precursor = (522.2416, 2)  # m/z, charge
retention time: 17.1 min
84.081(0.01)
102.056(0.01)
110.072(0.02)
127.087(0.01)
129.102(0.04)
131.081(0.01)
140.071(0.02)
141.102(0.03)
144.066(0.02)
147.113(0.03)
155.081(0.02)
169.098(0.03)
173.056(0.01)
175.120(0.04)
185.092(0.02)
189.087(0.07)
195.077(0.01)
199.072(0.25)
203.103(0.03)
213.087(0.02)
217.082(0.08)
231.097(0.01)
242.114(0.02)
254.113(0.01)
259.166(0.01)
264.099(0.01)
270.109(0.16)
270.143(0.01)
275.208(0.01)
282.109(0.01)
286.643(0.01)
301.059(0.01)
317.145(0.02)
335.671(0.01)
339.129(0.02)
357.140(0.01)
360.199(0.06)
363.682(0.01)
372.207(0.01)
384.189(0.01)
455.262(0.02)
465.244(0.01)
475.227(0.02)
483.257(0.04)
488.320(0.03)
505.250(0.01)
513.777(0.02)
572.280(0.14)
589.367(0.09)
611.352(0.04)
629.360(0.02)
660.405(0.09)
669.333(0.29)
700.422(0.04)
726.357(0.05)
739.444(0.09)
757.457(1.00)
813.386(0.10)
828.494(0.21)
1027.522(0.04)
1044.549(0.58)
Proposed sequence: ETSGPPDGQR
Estimated confidence: 99%
Modifications: none | Molecular formula: C41H66N14O18 | Share of listed intensity explained: 19% | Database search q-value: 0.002 | Source protein: KICSTOR complex protein SZT2 (SZT2, Q5T011) | Position in protein: 2867-2876 | Species: Homo sapiens | Neutral mass: 1042.469 Da | Stretches of unproven order: E1-T2, G8-Q9
Annotated peaks:
102.056	a(1)
175.120	y(1)
203.103	a(2)
213.087	b(2)-H2O
231.097	b(2)
286.643	y(5)++
357.140	b(4)-H2O
360.199	y(3)
363.682	y(7)++
475.227	y(4)
572.280	y(5)
669.333	y(6)
726.357	y(7)
813.386	y(8)

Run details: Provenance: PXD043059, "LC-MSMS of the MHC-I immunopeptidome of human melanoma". The sample originates from Homo sapiens. Digestion: none; peptides measured without protease treatment. Run on orbitrap.